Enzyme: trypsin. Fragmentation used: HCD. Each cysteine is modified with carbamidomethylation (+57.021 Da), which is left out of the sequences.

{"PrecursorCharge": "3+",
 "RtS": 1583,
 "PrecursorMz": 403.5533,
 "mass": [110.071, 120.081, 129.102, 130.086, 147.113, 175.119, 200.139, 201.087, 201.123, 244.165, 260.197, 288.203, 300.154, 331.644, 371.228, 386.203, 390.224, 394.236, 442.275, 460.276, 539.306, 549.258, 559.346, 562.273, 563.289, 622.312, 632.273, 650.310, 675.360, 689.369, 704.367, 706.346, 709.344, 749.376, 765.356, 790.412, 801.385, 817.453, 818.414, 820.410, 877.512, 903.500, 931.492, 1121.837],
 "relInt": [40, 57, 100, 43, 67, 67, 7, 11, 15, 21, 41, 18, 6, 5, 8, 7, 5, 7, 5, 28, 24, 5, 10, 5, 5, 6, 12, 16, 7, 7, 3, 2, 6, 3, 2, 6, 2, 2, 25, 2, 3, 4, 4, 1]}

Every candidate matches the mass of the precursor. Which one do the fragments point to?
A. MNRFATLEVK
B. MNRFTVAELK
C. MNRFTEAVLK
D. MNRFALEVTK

Option B: MNRFTVAELK. Matched fragment ions of the b and y series: 3 for A, 9 for B, 6 for C and 3 for D.

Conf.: confident, 99%
Interpreted peaks:
120.081 → immonium F
129.102 → y1-H2O+
130.086 → y1-NH3+
147.113 → y1+
201.087 → internal AE
201.123 → internal TV
260.197 → y2+
300.154 → internal VAE
371.228 → y3-H2O+
460.276 → y4+
539.306 → y9++
549.258 → b4+
559.346 → y5+
622.312 → a5+
650.310 → b5+
749.376 → b6+
820.410 → b7+